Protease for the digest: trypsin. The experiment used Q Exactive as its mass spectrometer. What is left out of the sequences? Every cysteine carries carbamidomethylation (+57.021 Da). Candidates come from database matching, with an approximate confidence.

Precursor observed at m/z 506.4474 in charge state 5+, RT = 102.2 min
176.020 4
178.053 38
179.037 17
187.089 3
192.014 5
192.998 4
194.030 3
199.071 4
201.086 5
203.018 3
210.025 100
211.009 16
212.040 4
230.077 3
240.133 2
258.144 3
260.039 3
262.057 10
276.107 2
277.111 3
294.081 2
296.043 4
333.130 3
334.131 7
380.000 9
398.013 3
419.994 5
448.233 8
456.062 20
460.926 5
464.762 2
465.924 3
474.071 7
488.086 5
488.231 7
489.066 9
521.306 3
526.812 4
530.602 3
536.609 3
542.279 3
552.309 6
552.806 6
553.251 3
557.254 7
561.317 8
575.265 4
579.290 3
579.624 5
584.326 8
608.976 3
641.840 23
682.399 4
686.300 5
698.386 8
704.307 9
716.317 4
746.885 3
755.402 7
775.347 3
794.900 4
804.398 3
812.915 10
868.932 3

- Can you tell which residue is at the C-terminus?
  Lysine, i.e. K.

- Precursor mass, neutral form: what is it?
  Using (m/z − 1.00728) × 5, the mass is 2527.201 Da.

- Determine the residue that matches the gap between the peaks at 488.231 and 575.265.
  Delta = 87.034; match: serine (S) (residue mass 87.032).

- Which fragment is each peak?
    641.840 y10++
  812.915 y13++
  704.307 b6
  698.386 y11++
  584.326 y9++
  755.402 y12++
  488.231 b4
  557.254 b5-H2O
  686.300 b6-H2O
  575.265 b5
  526.812 y8++
  682.399 y5
  542.279 y13+++
  465.924 y11+++
  258.144 b2
  775.347 b7
  746.885 y12-NH3++
  868.932 y14-NH3++
  608.976 y15+++
  804.398 y13-NH3++
  240.133 b2-H2O

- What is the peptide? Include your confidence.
  KETESEAEDNLDDLEKHLREK 99%

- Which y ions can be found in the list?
  y5, y8, y9, y10, y11, y12, y13 and y15.